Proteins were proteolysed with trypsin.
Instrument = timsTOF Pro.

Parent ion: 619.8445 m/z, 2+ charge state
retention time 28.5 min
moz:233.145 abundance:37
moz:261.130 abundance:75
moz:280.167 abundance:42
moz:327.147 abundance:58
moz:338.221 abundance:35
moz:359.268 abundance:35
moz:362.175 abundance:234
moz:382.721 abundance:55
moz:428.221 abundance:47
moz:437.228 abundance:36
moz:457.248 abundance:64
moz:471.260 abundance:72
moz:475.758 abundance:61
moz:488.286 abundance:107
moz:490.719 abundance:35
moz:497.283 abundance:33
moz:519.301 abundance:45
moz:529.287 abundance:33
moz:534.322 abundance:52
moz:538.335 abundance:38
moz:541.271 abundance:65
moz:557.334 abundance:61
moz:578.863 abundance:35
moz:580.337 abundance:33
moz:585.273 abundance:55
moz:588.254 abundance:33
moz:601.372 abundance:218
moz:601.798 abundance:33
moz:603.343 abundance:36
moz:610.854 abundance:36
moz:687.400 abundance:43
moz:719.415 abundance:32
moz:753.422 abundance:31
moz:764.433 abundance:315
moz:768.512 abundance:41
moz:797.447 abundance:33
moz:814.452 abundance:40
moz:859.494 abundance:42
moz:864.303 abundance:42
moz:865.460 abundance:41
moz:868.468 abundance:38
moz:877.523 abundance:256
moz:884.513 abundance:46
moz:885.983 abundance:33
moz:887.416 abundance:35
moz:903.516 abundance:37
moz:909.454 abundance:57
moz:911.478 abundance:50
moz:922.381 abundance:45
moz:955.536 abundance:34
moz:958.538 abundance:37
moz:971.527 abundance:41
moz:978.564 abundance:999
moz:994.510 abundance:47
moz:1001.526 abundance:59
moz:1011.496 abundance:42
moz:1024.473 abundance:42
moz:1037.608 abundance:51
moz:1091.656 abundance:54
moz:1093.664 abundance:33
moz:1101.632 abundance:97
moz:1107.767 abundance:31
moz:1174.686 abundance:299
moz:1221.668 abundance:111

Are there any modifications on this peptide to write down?
Yes, it has oxidation on M1.

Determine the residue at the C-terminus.
The residue is lysine (K).

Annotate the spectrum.
y4 488.29, y5 601.37, y6 764.43, y6(2+) 382.72, y7 877.52, y8 978.56, y9 1091.66, b2 261.13, b3 362.18, b7 865.46, y4-NH3 471.26, b4-H2O 457.25, precursor-H2O(2+) 610.85

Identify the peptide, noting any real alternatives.
M(ox)ITIYINNIK
Estimated confidence: 99%

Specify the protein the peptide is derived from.
NADH dehydrogenase subunit 11 (nad11, A0A222AK80), residues 1 to 10.

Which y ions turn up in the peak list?
y4, y5, y6, y7, y8 and y9.